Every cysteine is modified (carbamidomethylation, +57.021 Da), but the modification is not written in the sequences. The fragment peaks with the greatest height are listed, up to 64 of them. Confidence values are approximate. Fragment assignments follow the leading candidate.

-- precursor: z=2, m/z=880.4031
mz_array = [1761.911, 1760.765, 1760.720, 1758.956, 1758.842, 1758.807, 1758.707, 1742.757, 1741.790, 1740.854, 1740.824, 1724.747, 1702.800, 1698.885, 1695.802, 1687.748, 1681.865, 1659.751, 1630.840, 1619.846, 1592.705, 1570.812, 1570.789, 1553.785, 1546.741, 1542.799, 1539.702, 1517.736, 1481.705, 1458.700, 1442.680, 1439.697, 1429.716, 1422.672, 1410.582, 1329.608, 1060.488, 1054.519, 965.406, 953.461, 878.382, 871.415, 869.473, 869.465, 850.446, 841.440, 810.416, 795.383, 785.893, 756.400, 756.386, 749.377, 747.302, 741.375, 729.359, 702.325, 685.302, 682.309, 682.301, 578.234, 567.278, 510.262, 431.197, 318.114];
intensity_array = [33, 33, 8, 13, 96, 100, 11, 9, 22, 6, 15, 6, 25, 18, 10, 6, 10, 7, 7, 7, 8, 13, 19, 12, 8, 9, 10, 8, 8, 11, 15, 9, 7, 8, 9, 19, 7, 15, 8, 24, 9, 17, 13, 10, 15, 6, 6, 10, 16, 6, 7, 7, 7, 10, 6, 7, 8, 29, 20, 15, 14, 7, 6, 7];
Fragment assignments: {"y9": 953.461, "y6": 682.301, "y12": 1329.608, "y10": 1054.519, "b5": 578.234, "y13": 1442.680, "y5": 567.278, "y14-H2O": 1539.702, "y7": 795.383, "b8": 878.382, "b9": 965.406, "b3": 318.114, "b10-H2O": 1060.488, "y4": 510.262, "b4": 431.197}
Candidate: AMDLM[+15.9949]QTASLN[+0.9840]GFDTK
Conf.: very strong, 99%
PTMs: oxidation on M5 and deamidation on N11 | Mass error: +6.4 ppm | Explained intensity: 20% | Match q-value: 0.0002 | Precursor neutral mass: 1758.792 Da

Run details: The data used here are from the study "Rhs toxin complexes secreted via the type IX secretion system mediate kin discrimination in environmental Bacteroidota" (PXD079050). The origin of the sample is Chryseobacterium nematophagum. The sample: material: culture supernatant (secreted proteins); time: overnight culture; extract: TCA precipitation. Digested with trypsin. Run on timsTOF HT.